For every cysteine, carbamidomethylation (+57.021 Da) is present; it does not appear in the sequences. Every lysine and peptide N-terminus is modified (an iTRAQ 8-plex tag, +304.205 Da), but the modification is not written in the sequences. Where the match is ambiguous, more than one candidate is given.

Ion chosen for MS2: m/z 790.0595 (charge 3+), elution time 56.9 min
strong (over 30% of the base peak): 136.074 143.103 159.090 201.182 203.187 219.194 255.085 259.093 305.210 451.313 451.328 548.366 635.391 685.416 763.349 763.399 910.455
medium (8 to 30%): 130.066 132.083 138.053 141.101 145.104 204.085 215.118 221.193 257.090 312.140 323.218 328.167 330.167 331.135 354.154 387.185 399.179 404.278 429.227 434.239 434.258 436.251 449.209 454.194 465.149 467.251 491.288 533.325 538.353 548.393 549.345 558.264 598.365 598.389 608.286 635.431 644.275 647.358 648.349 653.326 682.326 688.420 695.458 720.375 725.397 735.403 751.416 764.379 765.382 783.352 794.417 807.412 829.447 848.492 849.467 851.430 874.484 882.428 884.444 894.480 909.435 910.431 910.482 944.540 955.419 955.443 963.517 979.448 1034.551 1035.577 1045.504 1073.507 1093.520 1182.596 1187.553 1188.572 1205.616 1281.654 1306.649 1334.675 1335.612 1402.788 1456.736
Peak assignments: 136.07 -> Y immonium, 159.09 -> W immonium, 305.21 -> tag ion, 434.26 -> b1, 451.31 -> y1, 533.33 -> b2, 598.39 -> y2, 648.35 -> b3, 685.42 -> y3, 763.40 -> b4, 794.42 -> y9-H2O²⁺, 848.49 -> y4, 909.44 -> y11-H2O²⁺, 910.46 -> b5, 1034.55 -> y5, 1045.50 -> a6, 1073.51 -> b6, 1187.55 -> b7, 1188.57 -> b7+i
Candidate sequences:
#1 EVDDFYNFWYSFK, 0.99
Calculated monoisotopic mass: 2367.1673 Da; Intensity explained: 28%; Bond coverage: 12 of 12

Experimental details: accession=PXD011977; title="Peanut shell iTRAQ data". Biological source: Arachis hypogaea. The sample: run type: fraction series; material: shell; extract: high-pH reversed-phase peptide fraction; itraq channels: mixed treatment conditions. Protease used: trypsin. Instrument used: TripleTOF 5600.